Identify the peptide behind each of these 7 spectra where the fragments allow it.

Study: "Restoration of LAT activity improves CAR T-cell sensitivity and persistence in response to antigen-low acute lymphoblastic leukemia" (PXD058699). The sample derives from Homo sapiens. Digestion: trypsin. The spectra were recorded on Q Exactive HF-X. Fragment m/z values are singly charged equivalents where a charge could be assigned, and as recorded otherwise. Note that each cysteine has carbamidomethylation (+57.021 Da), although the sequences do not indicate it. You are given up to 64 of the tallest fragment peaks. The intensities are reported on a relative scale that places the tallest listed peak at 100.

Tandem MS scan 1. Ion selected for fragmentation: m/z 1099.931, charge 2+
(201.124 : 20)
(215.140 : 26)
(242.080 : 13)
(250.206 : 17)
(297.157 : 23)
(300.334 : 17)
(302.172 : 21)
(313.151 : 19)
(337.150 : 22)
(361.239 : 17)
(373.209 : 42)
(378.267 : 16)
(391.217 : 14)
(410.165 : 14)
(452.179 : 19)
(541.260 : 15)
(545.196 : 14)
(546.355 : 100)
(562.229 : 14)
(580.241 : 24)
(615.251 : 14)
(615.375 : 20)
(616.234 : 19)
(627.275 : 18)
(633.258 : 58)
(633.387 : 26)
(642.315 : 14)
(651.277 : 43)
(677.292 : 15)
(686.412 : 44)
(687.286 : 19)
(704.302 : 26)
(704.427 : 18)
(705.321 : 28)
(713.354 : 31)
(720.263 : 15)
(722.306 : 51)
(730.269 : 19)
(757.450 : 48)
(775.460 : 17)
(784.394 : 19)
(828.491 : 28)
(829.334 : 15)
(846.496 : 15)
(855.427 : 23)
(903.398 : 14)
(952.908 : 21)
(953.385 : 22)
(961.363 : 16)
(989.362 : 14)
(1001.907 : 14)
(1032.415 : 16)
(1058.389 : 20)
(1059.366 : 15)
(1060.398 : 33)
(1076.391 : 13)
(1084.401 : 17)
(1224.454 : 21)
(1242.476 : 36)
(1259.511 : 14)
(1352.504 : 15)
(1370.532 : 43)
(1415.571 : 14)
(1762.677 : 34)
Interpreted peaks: 373.21 y4-H3PO4, 452.18 b5, 562.23 b6-H2O, 580.24 b6, 633.26 b7-H2O, 651.28 b7, 704.30 b8-H2O, 722.31 b8, 829.33 y8, 1084.40 b11, 1224.45 b13-H2O, 1242.48 b13, 1352.50 b14-H2O, 1370.53 b14
First choice: GGSYSQAACSDSAQGSDVS(+79.97)LTA
P(correct): 55%
Competing matches: GGSYSQAACSDSAQGS(+79.97)DVSLTA (30%)
The doubt is over which residue is modified.
Protein match: HLA class I histocompatibility antigen, B alpha chain (HLA-B, P01889)

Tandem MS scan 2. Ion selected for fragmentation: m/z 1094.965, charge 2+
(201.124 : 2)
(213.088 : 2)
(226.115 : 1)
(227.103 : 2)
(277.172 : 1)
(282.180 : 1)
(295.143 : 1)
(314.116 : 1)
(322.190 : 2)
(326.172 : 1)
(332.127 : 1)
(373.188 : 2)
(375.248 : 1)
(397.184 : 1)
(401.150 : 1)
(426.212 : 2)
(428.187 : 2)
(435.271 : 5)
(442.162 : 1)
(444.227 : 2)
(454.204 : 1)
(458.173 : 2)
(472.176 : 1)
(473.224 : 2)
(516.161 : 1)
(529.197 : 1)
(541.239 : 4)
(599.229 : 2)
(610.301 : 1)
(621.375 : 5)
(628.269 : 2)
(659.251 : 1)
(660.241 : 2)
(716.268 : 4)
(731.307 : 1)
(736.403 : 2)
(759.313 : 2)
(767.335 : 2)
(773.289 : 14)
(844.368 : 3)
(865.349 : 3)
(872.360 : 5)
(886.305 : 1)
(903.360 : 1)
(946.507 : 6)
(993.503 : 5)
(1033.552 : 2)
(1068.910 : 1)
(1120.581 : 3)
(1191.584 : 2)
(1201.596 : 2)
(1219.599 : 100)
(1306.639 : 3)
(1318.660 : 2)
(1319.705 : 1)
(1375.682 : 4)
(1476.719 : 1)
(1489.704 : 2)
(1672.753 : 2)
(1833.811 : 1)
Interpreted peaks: 227.10 internal-PE, 314.12 b3-H2O, 322.19 y2, 326.17 internal-VPE, 332.13 b3, 401.15 b4-H3PO4, 435.27 y3, 458.17 b5-H3PO4, 599.23 internal-PEQED, 610.30 y10²⁺, 621.38 y5, 659.25 b8-H3PO4, 716.27 b9-H3PO4, 736.40 y6, 773.29 b10-H3PO4, 872.36 b11-H3PO4, 993.50 y8, 1201.60 y10-H2O, 1219.60 y10, 1318.66 y11, 1375.68 y12, 1489.70 y14
First choice: (+42.01)-AMSS(+79.97)GGSGGGVPEQEDSVLFR
P(correct): 60%
Competing matches: (+42.01)-AMSSGGS(+79.97)GGGVPEQEDSVLFR (35%)
The doubt is over which residue is modified.
Protein match: Survival motor neuron protein (SMN1, Q16637)

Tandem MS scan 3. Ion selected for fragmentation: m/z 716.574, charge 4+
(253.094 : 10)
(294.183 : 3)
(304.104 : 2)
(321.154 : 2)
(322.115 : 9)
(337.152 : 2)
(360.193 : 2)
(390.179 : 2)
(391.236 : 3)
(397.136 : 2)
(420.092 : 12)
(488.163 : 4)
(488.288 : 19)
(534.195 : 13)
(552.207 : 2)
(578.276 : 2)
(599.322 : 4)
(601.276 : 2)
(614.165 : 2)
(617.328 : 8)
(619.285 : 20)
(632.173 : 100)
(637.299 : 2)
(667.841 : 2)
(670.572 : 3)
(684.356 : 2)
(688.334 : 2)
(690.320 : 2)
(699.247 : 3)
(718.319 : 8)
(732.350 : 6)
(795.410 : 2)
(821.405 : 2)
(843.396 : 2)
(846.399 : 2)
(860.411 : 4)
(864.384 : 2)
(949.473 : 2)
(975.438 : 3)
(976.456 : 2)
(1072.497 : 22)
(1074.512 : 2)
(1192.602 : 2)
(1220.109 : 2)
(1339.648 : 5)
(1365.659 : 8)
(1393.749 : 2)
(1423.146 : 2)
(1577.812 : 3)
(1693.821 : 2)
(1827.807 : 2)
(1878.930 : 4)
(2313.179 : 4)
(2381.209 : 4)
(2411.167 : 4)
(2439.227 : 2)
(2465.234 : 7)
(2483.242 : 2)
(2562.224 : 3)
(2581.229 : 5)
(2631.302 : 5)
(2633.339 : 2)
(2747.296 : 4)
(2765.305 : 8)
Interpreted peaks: 294.18 y2, 391.24 y3, 488.16 internal-DQDE, 488.29 y4, 578.28 y10-H3PO4²⁺, 599.32 y5-H2O, 617.33 y5, 732.35 y6, 843.40 y7-NH3, 860.41 y7, 975.44 y8, 1072.50 y9, 1339.65 y23-H3PO4²⁺, 1365.66 y12-H3PO4, 1693.82 b15-H3PO4, 1878.93 y16-H3PO4, 2313.18 y20-H3PO4, 2411.17 y20, 2581.23 y22-H3PO4
First choice: SPTS(+79.97)PSHLTHFKPLT(+79.97)PDQDEPPFK
P(correct): 55%
Competing matches: S(+79.97)PTSPSHLTHFKPLT(+79.97)PDQDEPPFK (25%); SPT(+79.97)SPSHLTHFKPLT(+79.97)PDQDEPPFK (10%)
The doubt is over which residue is modified.
Protein match: 1-phosphatidylinositol 3-phosphate 5-kinase (PIKFYVE, Q9Y2I7)

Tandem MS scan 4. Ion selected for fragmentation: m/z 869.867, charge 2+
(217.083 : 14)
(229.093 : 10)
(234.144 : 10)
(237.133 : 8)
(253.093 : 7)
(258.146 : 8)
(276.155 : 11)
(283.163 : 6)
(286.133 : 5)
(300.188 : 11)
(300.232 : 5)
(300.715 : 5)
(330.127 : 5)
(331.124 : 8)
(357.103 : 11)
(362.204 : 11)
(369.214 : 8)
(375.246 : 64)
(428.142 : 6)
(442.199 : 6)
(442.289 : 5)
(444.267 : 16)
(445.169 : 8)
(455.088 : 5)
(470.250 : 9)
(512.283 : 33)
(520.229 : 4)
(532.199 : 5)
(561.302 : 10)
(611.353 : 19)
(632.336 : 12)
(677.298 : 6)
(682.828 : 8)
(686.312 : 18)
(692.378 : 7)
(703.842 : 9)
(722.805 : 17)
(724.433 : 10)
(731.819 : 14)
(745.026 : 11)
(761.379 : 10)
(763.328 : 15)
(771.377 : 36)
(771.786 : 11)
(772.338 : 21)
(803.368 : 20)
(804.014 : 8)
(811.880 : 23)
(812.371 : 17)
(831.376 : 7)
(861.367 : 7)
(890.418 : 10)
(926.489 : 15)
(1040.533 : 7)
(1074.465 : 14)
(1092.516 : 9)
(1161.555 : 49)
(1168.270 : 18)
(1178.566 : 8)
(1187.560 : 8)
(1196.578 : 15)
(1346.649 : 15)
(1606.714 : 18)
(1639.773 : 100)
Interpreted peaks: 217.08 b2, 258.15 y2-H2O, 276.16 y2, 331.12 b3, 428.14 b4-NH3, 445.17 b4, 512.28 y4, 532.20 b5, 611.35 y5, 724.43 y6, 861.37 precursor-NH3²⁺, 926.49 y8, 1040.53 y9, 1196.58 y11-H3PO4
First choice: SENNSS(+79.97)NSDIVHVEK
P(correct): 90%
Competing matches: SENNS(+79.97)SNSDIVHVEK (5%)
The doubt is over which residue is modified.
Monoisotopic mass: 1737.7207 Da
Backbone bonds with an ion: 10 of 14
Protein match: Bcl-2-like protein 13 (BCL2L13, Q9BXK5)

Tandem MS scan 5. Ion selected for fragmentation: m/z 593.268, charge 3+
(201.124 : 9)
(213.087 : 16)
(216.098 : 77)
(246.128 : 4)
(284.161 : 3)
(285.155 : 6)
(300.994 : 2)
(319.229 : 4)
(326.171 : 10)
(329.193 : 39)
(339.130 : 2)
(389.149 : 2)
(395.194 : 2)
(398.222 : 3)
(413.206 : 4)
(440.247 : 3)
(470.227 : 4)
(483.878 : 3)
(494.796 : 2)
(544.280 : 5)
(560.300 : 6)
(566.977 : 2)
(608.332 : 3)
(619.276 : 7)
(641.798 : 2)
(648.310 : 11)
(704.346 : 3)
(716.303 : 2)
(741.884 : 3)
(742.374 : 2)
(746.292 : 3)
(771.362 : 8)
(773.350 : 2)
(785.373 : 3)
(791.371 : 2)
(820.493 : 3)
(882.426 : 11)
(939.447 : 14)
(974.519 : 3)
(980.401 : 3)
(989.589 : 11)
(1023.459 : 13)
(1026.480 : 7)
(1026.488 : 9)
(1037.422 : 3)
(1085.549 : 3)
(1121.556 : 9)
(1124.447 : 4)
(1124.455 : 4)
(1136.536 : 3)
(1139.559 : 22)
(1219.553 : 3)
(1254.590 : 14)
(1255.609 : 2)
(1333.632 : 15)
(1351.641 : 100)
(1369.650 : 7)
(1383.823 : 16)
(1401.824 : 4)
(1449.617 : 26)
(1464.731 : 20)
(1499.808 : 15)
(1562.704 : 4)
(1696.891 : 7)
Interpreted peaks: 201.12 internal-LS, 213.09 internal-PD, 216.10 b2, 326.17 internal-LPD, 329.19 y3, 398.22 y4-H3PO4, 413.21 internal-PDLS, 470.23 y9-H3PO4²⁺, 483.88 y13³⁺, 619.28 y11²⁺, 641.80 b12²⁺, 648.31 y6-H3PO4, 716.30 b13-H2O²⁺, 746.29 y6, 773.35 y14-NH3²⁺, 785.37 y7-H3PO4, 882.43 y8-H3PO4, 939.45 y9-H3PO4, 980.40 y8, 1026.48 y10-H3PO4, 1037.42 y9, 1124.46 y10, 1139.56 y11-H3PO4, 1254.59 y12-H3PO4, 1351.64 b13-H3PO4, 1449.62 b13, 1464.73 y14-H3PO4, 1562.70 y14
First choice: SQLPDLSGPHSYS(+79.97)PGR
P(correct): 90%
Competing matches: SQLPDLSGPHS(+79.97)YSPGR (5%)
The doubt is over which residue is modified.
Monoisotopic mass: 1776.7832 Da
Backbone bonds with an ion: 9 of 15
Protein match: Ankyrin repeat and LEM domain-containing protein 2 (ANKLE2, Q86XL3)

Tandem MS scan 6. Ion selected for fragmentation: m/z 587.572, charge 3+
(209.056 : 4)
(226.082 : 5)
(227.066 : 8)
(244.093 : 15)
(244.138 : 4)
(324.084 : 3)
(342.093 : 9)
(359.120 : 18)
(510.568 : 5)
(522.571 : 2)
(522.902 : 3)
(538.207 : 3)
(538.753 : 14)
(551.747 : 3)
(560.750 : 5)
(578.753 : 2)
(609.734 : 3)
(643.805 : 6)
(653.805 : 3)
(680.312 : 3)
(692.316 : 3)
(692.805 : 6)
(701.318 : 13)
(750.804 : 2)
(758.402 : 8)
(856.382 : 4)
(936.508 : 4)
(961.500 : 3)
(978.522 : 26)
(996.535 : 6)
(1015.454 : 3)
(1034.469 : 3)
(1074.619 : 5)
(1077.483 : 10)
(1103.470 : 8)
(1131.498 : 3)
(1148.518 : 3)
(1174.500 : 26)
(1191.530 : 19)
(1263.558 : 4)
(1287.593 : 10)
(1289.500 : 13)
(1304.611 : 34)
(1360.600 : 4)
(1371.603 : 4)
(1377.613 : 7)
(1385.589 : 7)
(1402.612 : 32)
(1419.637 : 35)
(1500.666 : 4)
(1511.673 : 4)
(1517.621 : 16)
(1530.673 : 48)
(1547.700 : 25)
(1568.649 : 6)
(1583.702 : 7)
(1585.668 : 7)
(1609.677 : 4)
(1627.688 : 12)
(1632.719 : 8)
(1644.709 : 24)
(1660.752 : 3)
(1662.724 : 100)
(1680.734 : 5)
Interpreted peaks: 226.08 b2-H2O, 227.07 b2-NH3, 244.09 b2, 244.14 y2-H3PO4, 342.09 b3-NH3, 359.12 b3, 560.75 y9-H3PO4²⁺, 609.73 y9²⁺, 692.81 y11-H2O²⁺, 750.80 y12-NH3²⁺, 758.40 y6-H3PO4, 856.38 y6, 1191.53 y10-H3PO4, 1289.50 y10, 1304.61 y11-H3PO4, 1385.59 y11-NH3, 1402.61 y11, 1419.64 y12-H3PO4, 1517.62 y12, 1547.70 y13-H3PO4, 1627.69 y13-H2O
First choice: DQDLASCDRDRSS(+79.97)R
P(correct): 55%
Competing matches: DQDLASCDRDRS(+79.97)SR (45%)
The doubt is over which residue is modified.
Protein match: Putative RNA-binding protein Luc7-like 2 (LUC7L2, Q9Y383)

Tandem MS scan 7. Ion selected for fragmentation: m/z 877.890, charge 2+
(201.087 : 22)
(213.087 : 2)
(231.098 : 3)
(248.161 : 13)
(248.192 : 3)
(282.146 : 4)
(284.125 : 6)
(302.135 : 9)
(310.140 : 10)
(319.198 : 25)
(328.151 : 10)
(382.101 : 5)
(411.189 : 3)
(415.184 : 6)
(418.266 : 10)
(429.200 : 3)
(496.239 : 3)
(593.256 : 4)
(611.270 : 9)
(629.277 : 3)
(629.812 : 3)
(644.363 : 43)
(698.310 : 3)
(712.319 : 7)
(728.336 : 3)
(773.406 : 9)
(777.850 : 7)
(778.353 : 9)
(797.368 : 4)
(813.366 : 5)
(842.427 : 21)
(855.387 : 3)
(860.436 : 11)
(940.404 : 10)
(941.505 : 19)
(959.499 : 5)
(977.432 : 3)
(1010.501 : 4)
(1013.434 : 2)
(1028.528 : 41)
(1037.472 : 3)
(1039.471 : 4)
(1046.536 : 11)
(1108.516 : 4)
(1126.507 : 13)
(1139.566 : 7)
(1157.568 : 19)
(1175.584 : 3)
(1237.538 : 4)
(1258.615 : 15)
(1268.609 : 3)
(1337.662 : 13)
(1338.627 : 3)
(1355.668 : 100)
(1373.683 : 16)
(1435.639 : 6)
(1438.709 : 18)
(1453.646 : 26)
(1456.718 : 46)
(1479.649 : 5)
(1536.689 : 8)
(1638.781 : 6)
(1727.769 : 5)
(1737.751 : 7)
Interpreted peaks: 201.09 b2, 213.09 internal-ET-H2O, 231.10 internal-ET, 248.16 y2, 284.13 b3-H2O, 302.14 b3, 310.14 internal-ETP-H2O, 319.20 y3, 328.15 internal-ETP, 415.18 internal-PTES, 418.27 y4, 429.20 internal-ETPT, 611.27 b6-H2O, 629.28 b6, 629.81 y12-H3PO4²⁺, 644.36 y6, 773.41 y7, 777.85 y14²⁺, 778.35 y14²⁺+i, 797.37 b8-H2O, 842.43 y8-H3PO4, 940.40 y8, 1028.53 y10-H3PO4, 1039.47 y9, 1126.51 y10, 1157.57 y11-H3PO4, 1237.54 y11-H2O, 1258.62 y12-H3PO4, 1355.67 y13-H3PO4, 1435.64 y13-H2O, 1453.65 y13, 1456.72 y14-H3PO4, 1536.69 y14-H2O
First choice: AETPTESVS(+79.97)EPEVATK
P(correct): 98%
Competing matches: -
Monoisotopic mass: 1753.7659 Da
Backbone bonds with an ion: 10 of 15
Protein match: DNA ligase 1 (LIG1, P18858)